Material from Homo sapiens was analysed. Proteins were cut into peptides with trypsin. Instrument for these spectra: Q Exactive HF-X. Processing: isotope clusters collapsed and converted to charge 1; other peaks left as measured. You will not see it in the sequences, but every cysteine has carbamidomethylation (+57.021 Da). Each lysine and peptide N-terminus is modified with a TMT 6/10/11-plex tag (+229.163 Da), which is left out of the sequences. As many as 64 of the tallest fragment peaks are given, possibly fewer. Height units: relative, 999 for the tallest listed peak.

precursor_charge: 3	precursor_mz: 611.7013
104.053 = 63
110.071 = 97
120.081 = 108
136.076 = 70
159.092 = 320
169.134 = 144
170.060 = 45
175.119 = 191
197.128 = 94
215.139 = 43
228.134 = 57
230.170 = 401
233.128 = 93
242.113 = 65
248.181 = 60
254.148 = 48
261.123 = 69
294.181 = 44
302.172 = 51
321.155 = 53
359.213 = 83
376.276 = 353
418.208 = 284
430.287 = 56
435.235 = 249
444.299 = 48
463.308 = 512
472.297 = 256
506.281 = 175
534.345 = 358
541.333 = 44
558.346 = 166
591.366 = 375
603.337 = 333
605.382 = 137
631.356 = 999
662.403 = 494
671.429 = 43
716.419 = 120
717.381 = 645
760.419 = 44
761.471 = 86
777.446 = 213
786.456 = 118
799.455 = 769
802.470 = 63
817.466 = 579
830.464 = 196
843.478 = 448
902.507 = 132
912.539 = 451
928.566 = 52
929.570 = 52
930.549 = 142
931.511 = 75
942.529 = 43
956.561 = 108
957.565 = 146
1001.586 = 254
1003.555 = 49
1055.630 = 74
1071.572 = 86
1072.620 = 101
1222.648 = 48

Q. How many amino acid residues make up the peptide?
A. The peptide has 14 residues.

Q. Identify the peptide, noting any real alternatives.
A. FEPLTLAAVGAASK [0.98]

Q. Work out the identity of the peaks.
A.
120.081 → imm(F)
197.128 → int(LT-H2O)
215.139 → int(LT)
228.134 → int(AVG)
230.170 → intact tag
376.276 → y1+
463.308 → y2+
506.281 → b2+
534.345 → y3+
603.337 → b3+
605.382 → y4+
662.403 → y5+
716.419 → b4+
761.471 → y6+
799.455 → b5-H2O+
817.466 → b5+
912.539 → b6-H2O+
930.549 → b6+
1001.586 → b7+
1072.620 → b8+

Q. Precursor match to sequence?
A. The theoretical m/z is 611.7011, which gives an error of +0.4 ppm.

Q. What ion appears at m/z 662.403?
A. The signal at m/z 662.403 corresponds to y5+, namely the last 5 residues (GAASK), charge 1+.